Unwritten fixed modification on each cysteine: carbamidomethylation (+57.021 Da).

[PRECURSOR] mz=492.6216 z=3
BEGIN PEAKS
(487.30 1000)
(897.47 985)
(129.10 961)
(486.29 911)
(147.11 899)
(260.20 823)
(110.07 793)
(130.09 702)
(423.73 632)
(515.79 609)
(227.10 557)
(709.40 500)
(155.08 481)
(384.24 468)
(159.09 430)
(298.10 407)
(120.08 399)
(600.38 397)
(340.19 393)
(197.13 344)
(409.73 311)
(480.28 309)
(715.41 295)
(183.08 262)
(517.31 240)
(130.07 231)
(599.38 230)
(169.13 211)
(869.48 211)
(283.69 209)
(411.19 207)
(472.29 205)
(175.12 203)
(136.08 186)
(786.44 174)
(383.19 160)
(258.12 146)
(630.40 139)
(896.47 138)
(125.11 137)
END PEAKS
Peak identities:
ion	m/z
y1-H2O	129.10
y1	147.11
y2	260.20
immonium H	110.07
y1-NH3	130.09
b7 2+	423.73
b9 2+	515.79
b6	709.40
b3	384.24
immonium W	159.09
b8 2+	480.28
y4	517.31
y5	630.40
Putative peptide: LRNPIDHIAWIK
Certainty: secure
Modifications: none
Elemental formula: C69H110N20O16
Calculated mass: 1474.8409 Da
Precursor error: +1.4 ppm
Intensity explained: 44%
From protein: Ig-like domain-containing protein (NEMVEDRAFT_v1g246645, A7SPS4)
Taxon: Nematostella vectensis
Precursor neutral mass: 1474.843 Da

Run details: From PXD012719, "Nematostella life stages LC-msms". This one is from Nematostella vectensis. Protease used: trypsin. The instrument was Q Exactive, and the fragmentation method was HCD.